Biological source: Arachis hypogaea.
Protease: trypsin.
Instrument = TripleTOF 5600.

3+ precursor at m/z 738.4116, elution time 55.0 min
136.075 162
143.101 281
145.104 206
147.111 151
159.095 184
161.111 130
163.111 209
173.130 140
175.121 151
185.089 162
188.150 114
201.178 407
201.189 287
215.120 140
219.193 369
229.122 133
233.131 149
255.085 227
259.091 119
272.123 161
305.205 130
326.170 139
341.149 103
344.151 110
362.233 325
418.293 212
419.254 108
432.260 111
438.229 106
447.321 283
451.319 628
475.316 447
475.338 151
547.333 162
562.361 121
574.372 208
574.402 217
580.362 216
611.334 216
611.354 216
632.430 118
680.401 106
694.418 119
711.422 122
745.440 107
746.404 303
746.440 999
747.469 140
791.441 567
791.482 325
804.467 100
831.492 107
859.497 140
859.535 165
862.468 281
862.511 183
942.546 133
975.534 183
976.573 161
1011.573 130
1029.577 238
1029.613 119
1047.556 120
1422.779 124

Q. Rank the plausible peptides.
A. [iTRAQ8plex]-GIVGDITSLFDPNEK[iTRAQ8plex]
Posterior probability: 99%

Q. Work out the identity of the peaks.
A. 451.319 y1+; 580.362 y2+; 362.233 b1+; 475.316 b2+; 746.440 b5+; 859.535 b6+; 1422.779 b11+; 562.361 y2-H2O+; 942.546 b7-H2O+; 1029.577 b8-H2O+; 447.321 a2+; 272.123 internal-VGD; 341.149 internal-PNE

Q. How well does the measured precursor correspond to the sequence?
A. theoretical_mz=738.4140; error=-3.2 ppm.

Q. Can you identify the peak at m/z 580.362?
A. The ion observed at m/z 580.362 is y2+. It represents the last 2 residues (EK), charge 1+.

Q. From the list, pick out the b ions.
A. b1, b2, b5, b6 and b11.